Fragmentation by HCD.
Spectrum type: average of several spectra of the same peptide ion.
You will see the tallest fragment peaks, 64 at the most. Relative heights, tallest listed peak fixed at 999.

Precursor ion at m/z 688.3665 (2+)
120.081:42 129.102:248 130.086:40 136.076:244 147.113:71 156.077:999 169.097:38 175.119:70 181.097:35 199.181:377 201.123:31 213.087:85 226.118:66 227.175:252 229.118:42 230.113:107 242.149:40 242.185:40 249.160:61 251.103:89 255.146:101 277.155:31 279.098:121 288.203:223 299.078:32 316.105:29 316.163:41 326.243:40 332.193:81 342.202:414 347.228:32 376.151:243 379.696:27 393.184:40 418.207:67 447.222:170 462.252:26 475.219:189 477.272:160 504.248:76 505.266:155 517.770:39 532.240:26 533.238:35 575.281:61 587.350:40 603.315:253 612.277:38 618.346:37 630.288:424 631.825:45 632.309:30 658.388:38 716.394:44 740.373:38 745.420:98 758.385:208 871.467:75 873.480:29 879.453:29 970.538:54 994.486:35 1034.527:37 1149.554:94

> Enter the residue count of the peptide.
The peptide is 11 residues long.

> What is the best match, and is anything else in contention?
ILDYIKPDYVH
Confidence: 99%

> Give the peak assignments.
136.076: immonium Y, 156.077: y1, 199.181: a2, 201.123: internal-LD-CO, 213.087: internal-PD, 227.175: b2, 229.118: internal-LD, 242.185: internal-IK, 249.160: internal-YI-CO, 251.103: internal-DY-CO, 255.146: y2, 277.155: internal-YI, 279.098: internal-DY, 342.202: b3, 376.151: internal-PDY, 379.696: y6++, 418.207: y3, 475.219: internal-PDYV, 477.272: a4, 504.248: internal-KPDY, 505.266: b4, 517.770: y8++, 533.238: y4, 575.281: y9++, 612.277: y5-H2O, 618.346: b5, 630.288: y5, 631.825: y10++, 740.373: y6-H2O, 758.385: y6, 871.467: y7, 1034.527: y8, 1149.554: y9

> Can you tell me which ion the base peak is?
m/z 156.077 = y1; the last residue (H), charge 1+.

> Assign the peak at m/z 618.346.
m/z: 618.346 | Ion: b5 | Description: the first 5 residues (ILDYI), charge 1+

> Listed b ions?
b2, b3, b4 and b5.